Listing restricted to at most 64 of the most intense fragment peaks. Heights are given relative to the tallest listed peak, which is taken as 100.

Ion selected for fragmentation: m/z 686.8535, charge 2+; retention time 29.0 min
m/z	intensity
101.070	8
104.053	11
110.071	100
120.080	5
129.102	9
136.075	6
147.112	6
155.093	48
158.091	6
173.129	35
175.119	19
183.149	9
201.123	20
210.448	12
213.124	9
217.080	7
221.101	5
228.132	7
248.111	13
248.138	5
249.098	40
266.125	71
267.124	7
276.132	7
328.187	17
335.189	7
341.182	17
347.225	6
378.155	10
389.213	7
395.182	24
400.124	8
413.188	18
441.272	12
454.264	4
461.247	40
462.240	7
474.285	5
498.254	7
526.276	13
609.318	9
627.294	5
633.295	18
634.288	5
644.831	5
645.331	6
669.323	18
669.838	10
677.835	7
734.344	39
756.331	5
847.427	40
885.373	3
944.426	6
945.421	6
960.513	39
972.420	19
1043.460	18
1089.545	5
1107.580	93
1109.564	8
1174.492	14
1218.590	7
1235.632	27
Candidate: HQFLLTGDTQGR
Est. probability: 99%
Formula: C59H93N19O19 | Precursor mass error: +2.1 ppm | Share of listed intensity explained: 57% | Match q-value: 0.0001 | Taxon: Homo sapiens | Observed mass: 1371.692 Da | Stretches of unproven order: G7-D8, T9-G11
Interpreted peaks:
- Q immonium, 101.070
- H immonium, 110.071
- F immonium, 120.080
- y1-NH3+, 158.091
- y1+, 175.119
- b2-H2O+, 248.111
- internal QF-CO, 248.138
- b2-NH3+, 249.098
- b2+, 266.125
- internal QF, 276.132
- b3-H2O+, 395.182
- y4+, 461.247
- b9-H2O++, 498.254
- b4+, 526.276
- y11-H2O++, 609.318
- y6+, 633.295
- y7+, 734.344
- y8+, 847.427
- y9+, 960.513
- y10+, 1107.580
- y11+, 1235.632

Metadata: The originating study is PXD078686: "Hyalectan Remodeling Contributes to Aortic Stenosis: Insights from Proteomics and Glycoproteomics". Material from Homo sapiens was analysed. Human aortic valve leaflets from heart transplant donors (controls) and from patients with calcific aortic valve disease, the latter split into noncalcified and calcified regions, were profiled by extracellular matrix proteomics to study hyalectan remodelling. This dataset holds the guanidine hydrochloride (core matrisome) extracts. The sample: material: aortic valve leaflet; extract: 4 M guanidine hydrochloride extract (core matrisome), deglycosylated. Cleaved with trypsin. Run on Q Exactive HF, fragmented with HCD.